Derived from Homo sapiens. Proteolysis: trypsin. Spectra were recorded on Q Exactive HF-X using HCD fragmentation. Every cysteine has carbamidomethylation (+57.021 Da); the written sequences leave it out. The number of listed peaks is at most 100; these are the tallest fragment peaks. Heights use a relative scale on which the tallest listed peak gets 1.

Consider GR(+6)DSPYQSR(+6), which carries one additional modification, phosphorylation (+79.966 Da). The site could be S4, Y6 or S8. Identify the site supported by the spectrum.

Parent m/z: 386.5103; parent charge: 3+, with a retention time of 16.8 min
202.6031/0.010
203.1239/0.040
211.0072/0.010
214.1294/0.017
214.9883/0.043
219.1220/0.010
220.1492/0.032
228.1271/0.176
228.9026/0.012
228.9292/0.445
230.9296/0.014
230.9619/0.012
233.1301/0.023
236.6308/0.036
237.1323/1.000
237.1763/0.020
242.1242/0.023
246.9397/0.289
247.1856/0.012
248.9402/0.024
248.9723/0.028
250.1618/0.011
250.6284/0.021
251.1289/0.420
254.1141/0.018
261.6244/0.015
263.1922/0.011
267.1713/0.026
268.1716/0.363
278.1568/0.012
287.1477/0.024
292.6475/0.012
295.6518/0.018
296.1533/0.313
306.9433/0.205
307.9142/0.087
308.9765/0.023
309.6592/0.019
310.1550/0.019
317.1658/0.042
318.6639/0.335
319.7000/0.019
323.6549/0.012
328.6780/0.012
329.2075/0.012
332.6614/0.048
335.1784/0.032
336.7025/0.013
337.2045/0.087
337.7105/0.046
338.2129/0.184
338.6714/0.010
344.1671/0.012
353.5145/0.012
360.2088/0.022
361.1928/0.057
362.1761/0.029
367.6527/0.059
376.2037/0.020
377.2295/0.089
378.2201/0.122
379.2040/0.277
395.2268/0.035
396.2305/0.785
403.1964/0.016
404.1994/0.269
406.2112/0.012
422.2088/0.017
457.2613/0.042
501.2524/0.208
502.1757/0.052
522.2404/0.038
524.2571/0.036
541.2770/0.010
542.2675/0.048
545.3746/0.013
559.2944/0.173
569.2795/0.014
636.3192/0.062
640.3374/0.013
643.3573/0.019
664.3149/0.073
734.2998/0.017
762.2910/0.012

The signal assigned to y5^2+ at 328.6780, b4 at 502.1757 and y4 at 559.2944 is compatible with S4 and not with Y6. For y2 at 268.1716, y3 at 396.2305 and y4 at 559.2944, S4 gives a match and placement on S8 gives none. The modification lies on S4, hence GR(+6)DS(ph)PYQSR(+6).

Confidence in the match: confident, 99%
Fragment assignments: {"y3": 396.2305, "b5-H3PO4^2+": 251.1289, "y2": 268.1716, "y3-NH3": 379.2040, "b4-H3PO4": 404.1994, "b5-H3PO4": 501.2524, "y4": 559.2944, "y3-H2O": 378.2201, "b6-H3PO4": 664.3149, "b4": 502.1757, "b6-H3PO4^2+": 332.6614, "y4-NH3": 542.2675, "b3-H2O": 317.1658, "b2-NH3": 203.1239, "b2": 220.1492, "b3": 335.1784, "a6": 734.2998, "b6": 762.2910, "y5^2+": 328.6780, "R(+6)D internal": 278.1568, "y2-H2O": 250.1618, "b4-H3PO4^2+": 202.6031, "y4-H2O": 541.2770}